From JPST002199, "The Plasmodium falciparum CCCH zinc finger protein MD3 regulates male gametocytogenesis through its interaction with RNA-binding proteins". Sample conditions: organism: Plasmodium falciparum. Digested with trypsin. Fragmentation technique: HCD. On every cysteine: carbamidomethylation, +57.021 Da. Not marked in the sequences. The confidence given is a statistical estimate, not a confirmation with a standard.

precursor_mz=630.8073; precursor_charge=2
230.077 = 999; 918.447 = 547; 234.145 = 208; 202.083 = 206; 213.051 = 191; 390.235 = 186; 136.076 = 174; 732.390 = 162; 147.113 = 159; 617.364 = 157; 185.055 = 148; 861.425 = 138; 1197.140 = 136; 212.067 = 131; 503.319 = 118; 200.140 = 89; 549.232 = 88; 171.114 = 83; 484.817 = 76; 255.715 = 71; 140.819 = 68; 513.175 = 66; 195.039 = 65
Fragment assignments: 147.113 y1 +K, 234.145 y2 +S, 390.235 y4 +GV, 503.319 y5 +L, 617.364 y6 +N, 732.390 y7 +D, 861.425 y8 +E, 918.447 y9 +G, 230.077 b2 +DN, 212.067 b2-H2O, 213.051 b2-NH3, 202.083 a2, 171.114 IG internal
Top hit: DNIGEDNLGVSK, secure, 99%
Modified residues: none | Formula: C51H85N15O22 | Calculated mass: 1259.5994 Da | Precursor error: +0.5 ppm | Backbone bonds with an ion: 9 of 11 | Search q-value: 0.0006 | Neutral mass: 1259.600 Da